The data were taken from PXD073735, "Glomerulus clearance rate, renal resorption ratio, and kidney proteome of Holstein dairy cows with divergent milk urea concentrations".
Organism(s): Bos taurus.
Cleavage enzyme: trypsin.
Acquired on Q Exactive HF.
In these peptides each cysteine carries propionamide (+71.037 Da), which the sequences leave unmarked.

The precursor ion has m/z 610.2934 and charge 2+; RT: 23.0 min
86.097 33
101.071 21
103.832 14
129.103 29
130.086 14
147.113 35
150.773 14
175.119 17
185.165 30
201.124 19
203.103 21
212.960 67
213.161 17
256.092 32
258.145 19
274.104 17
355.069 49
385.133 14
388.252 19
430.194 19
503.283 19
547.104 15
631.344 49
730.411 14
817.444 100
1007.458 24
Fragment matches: 86.10 [immonium L/I]; 101.07 [immonium Q]; 129.10 [y(1)-H2O]; 130.09 [y(1)-NH3]; 147.11 [y(1)]; 256.09 [b(3)-H2O]; 258.15 [y(2)-NH3]; 274.10 [b(3)]; 385.13 [b(4)-H2O]; 388.25 [y(3)]; 430.19 [int SVQD]; 503.28 [y(4)]; 631.34 [y(5)]; 730.41 [y(6)]; 817.44 [y(7)]
Best hit: GDTESVQDIQK (secure)
Calculated mass: 1218.5728 Da | Precursor mass error: -0.5 ppm | Explained intensity: 60% | Backbone bonds with an ion: 7 of 10 | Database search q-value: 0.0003 | From protein: Leucine-rich PPR motif-containing protein, mitochondrial (LRPPRC, A0AAA9SR44) | Neutral mass: 1218.572 Da | Residues the ladder does not order: G1-T3, I9-Q10